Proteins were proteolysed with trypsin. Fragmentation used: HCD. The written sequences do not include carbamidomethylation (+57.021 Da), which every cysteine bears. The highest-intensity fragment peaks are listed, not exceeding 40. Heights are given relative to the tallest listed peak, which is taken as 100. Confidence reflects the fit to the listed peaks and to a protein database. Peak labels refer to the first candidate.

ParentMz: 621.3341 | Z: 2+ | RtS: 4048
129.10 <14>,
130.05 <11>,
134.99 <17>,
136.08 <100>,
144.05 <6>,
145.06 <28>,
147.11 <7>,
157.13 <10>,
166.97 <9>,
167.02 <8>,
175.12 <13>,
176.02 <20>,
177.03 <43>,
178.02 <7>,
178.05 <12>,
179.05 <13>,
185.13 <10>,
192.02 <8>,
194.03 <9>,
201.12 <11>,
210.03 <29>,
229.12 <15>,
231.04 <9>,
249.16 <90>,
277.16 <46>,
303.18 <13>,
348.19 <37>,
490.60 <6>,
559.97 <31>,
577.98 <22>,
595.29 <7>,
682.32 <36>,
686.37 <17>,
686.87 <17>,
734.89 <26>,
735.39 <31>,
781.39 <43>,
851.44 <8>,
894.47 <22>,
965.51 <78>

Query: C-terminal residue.
Arginine (R).

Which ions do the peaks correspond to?
- y1+, 175.12
- y2+, 303.18
- y4+, 595.29
- y5+, 682.32
- y6+, 781.39
- y7+, 894.47
- y8+, 965.51
- b2+, 277.16
- b3+, 348.19
- a2+, 249.16
- int IA-CO, 157.13
- int IA, 185.13
- Imm-Y, 136.08

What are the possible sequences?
{"YIAIVSYEQR": "firm, 99%"}

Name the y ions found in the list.
y1, y2, y4, y5, y6, y7 and y8.

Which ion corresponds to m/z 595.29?
What appears at m/z 595.29 is y4+, namely the last 4 residues (YEQR), charge 1+.

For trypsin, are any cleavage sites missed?
Zero.

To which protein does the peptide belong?
RNA polymerase II elongation factor ELL2 (ELL2, O00472), residues 532 to 541.